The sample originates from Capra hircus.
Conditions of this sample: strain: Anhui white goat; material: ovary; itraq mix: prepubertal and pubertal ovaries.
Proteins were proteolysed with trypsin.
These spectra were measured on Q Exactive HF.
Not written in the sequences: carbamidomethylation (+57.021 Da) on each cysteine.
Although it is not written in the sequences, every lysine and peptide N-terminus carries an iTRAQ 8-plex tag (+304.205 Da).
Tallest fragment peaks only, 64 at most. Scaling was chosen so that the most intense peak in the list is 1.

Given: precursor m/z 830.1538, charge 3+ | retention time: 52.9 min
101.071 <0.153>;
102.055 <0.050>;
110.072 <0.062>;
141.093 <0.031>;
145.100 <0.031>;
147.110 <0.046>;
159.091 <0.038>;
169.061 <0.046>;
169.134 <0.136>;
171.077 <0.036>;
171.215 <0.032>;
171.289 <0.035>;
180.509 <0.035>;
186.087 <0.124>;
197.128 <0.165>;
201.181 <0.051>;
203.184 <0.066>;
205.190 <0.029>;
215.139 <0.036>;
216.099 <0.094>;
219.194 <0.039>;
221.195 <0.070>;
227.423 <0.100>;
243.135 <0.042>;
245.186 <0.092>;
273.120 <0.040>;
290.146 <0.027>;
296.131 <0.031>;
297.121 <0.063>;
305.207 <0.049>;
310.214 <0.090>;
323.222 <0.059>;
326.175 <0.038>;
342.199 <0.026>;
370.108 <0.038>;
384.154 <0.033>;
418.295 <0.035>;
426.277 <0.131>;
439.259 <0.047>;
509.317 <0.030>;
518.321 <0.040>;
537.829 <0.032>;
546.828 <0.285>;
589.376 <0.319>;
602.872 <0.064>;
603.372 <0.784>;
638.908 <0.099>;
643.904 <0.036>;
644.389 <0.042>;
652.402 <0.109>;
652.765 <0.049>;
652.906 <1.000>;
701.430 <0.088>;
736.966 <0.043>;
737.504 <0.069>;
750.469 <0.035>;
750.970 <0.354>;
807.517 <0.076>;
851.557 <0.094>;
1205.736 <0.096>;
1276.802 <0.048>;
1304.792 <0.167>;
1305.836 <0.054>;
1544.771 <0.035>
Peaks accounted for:
- 101.07: Imm-Q
- 102.06: Imm-E
- 169.13: internal VP-28
- 186.09: internal QG
- 197.13: internal VP
- 245.19: y(2)
- 305.21: intact tag
- 342.20: internal VLE
- 426.28: b(2)^2+
- 509.32: b(4)-18^2+
- 518.32: b(4)^2+
- 537.83: b(5)-18^2+
- 546.83: b(5)^2+
- 603.37: b(6)^2+
- 643.90: b(7)-18^2+
- 644.39: b(7)-17^2+
- 652.91: b(7)^2+
- 701.43: b(8)^2+
- 737.50: b(1)
- 750.97: b(9)^2+
- 807.52: b(10)^2+
- 851.56: b(2)
- 1205.74: b(6)
- 1276.80: a(7)
- 1304.79: b(7)
Matches:
1) KNPSGLVPVLETSQGQLI (confidence 99%)
PTMs: only the fixed ones | Formula: C97[13C]14H190N28[15N]2O33 | Calculated monoisotopic mass: 2487.4522 Da | Error: -5.1 ppm | Intensity explained: 65% | Backbone bonds with an ion: 10 of 17 | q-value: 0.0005 | Source protein: Glutathione S-transferase omega (LOC102190016, A0A452E5X4) | Species: Capra hircus | Specificity: one end was not made by the enzyme | Residues the ladder does not order: P3-S4, E11-Q16